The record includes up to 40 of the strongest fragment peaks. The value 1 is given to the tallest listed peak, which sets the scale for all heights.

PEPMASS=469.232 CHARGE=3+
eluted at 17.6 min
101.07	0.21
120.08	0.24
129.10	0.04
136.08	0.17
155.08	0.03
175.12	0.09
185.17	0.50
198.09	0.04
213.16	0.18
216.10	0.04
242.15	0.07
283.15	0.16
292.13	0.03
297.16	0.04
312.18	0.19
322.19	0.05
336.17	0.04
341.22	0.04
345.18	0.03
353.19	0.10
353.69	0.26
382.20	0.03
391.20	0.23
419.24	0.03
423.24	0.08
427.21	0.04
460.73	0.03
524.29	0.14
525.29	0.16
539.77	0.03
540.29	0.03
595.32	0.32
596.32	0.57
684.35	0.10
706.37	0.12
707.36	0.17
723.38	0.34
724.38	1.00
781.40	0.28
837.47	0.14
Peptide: FYQSVPGSIDHR
Est. probability: 0.90
Elemental formula: C63H92N18O19; Matched intensity: 28%; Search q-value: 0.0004; Protein's organism: Nitratidesulfovibrio vulgaris; Neutral mass: 1404.674 Da; Order not shown by the fragments: F1-V5, G7-S8
Peak assignments: y1 = 175.12; y2 = 312.18; y3 = 427.21; y4 = 540.29; y6 = 684.35; y7 = 781.40; y7²⁺ = 391.20; y7-H2O²⁺ = 382.20; y10-NH3²⁺ = 539.77; a2 = 283.15; imm Q = 101.07; imm F = 120.08; imm Y = 136.08
Looks chimeric with: VLQATTFR/2 at m/z 468.27, with b2 = 213.16; y2 = 322.19; b3 = 341.22; y3 = 423.24; y4 = 524.29; y5 = 595.32; y6 = 723.38

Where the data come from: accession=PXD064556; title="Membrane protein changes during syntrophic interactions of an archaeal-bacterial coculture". The study's record names Nitratidesulfovibrio vulgaris str. Hildenborough and Methanococcus maripaludis S2. Experimental condition: material: whole cells; medium: CCMA medium, anaerobic, 37 °C; time: stationary phase. Digestion was done with trypsin. Recorded with HCD fragmentation (instrument: Orbitrap Exploris 480).